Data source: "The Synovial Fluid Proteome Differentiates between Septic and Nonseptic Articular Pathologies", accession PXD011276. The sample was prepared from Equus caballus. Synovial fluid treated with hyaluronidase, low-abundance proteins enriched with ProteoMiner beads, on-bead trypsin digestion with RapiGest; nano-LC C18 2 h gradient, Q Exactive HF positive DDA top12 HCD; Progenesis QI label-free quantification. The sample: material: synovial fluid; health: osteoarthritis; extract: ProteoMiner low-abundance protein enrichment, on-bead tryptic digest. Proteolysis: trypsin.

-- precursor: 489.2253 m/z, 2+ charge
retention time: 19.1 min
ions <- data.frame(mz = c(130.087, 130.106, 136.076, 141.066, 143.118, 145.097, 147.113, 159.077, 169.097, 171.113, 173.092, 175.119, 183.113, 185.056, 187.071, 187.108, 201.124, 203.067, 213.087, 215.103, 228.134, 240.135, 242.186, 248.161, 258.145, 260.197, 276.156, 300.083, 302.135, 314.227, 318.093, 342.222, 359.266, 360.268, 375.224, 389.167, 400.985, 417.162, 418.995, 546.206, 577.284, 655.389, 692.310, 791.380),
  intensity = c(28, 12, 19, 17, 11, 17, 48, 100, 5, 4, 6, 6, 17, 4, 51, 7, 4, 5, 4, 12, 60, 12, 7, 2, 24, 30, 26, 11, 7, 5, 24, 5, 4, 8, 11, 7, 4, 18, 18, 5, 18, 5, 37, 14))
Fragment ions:
  130.087 y1-NH3
  143.118 int AV-CO
  147.113 y1
  159.077 a2
  171.113 int AV
  185.056 int DS-H2O
  187.071 b2
  187.108 int VD-CO
  203.067 int DS
  215.103 int VD
  258.145 a3
  276.156 y2
  300.083 int DSD-H2O
  302.135 int VDS
  318.093 int DSD
  375.224 y3
  417.162 int VDSD
  577.284 y5
  692.310 y6
  791.380 y7
Plausible peptides:
- DAVDSDVEK, 99%
PTMs: none | Formula: C39H64N10O19 | Monoisotopic mass: 976.4349 Da | Intensity explained: 62%